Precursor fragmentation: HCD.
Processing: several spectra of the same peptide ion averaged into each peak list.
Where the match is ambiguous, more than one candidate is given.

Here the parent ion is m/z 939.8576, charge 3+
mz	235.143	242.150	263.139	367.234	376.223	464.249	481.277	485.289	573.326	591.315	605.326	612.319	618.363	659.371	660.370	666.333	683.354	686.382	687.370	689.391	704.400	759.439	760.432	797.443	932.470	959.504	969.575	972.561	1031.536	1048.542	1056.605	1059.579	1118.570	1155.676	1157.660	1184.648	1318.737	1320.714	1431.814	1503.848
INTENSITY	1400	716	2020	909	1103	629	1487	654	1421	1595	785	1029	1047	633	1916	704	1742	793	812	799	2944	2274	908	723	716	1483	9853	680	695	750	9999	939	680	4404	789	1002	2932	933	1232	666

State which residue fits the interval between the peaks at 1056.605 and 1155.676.
A residue mass of 99.068, that of valine (V), matches the observed gap of 99.071.

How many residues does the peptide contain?
The peptide is 26 residues long.

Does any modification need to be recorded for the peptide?
No, there is none to report.

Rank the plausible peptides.
VYLSQIPGLVNMALYVSPIVSGEVIR
Match confidence: 99%

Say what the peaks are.
235.143 a2 | 242.150 QI internal | 263.139 b2 | 367.234 PGLV internal | 376.223 b3 | 481.277 PGLVN internal | 485.289 y9++ | 591.315 b5 | 612.319 PGLVNM internal | 660.370 y6 | 686.382 b6-H2O | 687.370 b6-NH3 | 704.400 b6 | 759.439 y7 | 760.432 y7 M+1 | 969.575 y9 | 1056.605 y10 | 1155.676 y11 | 1318.737 y12 | 1431.814 y13

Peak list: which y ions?
y6, y7, y9, y10, y11, y12 and y13.

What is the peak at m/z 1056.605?
m/z 1056.605 is labelled y10, which refers to the last 10 residues (SPIVSGEVIR), charge 1+.